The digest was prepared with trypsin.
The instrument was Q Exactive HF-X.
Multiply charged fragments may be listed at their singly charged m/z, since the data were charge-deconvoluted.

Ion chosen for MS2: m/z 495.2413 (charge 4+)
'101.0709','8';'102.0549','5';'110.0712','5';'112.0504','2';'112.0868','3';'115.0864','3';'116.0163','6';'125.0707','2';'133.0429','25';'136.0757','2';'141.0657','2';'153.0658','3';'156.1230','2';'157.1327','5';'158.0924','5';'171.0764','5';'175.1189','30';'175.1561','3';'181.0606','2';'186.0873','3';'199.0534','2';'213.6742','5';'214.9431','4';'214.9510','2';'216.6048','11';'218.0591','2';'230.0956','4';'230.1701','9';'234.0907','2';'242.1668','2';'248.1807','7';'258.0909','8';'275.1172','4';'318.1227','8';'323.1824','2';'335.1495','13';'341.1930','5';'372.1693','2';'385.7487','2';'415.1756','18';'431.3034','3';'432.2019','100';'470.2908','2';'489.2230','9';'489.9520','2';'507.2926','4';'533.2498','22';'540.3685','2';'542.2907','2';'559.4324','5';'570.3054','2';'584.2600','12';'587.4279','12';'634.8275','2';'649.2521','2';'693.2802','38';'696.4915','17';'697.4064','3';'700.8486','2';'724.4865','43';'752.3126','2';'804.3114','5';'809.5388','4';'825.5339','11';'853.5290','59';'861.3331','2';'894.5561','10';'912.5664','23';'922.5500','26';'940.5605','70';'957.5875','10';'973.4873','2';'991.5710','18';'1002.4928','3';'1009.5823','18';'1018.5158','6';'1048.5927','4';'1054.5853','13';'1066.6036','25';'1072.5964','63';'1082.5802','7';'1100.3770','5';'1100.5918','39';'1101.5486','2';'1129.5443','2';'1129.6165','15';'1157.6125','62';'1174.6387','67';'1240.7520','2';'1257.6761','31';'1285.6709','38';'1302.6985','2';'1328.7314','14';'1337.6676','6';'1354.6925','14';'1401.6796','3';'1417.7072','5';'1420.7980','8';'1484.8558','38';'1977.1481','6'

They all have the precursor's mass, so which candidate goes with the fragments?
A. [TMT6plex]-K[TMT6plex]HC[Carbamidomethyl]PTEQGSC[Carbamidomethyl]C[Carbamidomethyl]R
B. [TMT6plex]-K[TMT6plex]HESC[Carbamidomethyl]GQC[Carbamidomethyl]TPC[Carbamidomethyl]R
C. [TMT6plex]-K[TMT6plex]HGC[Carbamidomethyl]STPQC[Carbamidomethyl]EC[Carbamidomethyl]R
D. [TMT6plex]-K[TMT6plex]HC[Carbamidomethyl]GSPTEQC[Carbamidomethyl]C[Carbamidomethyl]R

Candidate B.

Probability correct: 99%
Annotated peaks:
* 432.2019 = y3
* 940.5605 = b4
* 1072.5964 = a5
* 1157.6125 = b6
* 853.5290 = b3
* 724.4865 = b2
* 1100.5918 = b5
* 693.2802 = y5
* 1285.6709 = b7
* 1257.6761 = a7
* 175.1189 = y1
* 922.5500 = b4-H2O
* 133.0429 = immonium C(cam)
* 912.5664 = a4
* 533.2498 = y4
* 415.1756 = y3-NH3
* 696.4915 = a2
* 1129.6165 = a6
* 335.1495 = y2
* 587.4279 = b1
* 216.6048 = y3++
* 825.5339 = a3
* 230.1701 = intact tag
* 101.0709 = immonium Q
* 318.1227 = y2-NH3
* 258.0909 = internal PC[Carbamidomethyl]
* 1082.5802 = b5-H2O
* 102.0549 = immonium E
* 110.0712 = immonium H
* 158.0924 = y1-NH3
* 804.3114 = y6-NH3
* 559.4324 = a1
* 230.0956 = internal PC[Carbamidomethyl]-CO
* 186.0873 = internal GQ
* 112.0868 = immonium R-NH3
* 218.0591 = internal C[Carbamidomethyl]G
* 242.1668 = b2+++
* 542.2907 = b5-NH3++
* 634.8275 = b7-NH3++
* 861.3331 = y7-NH3
* 570.3054 = b6-H2O++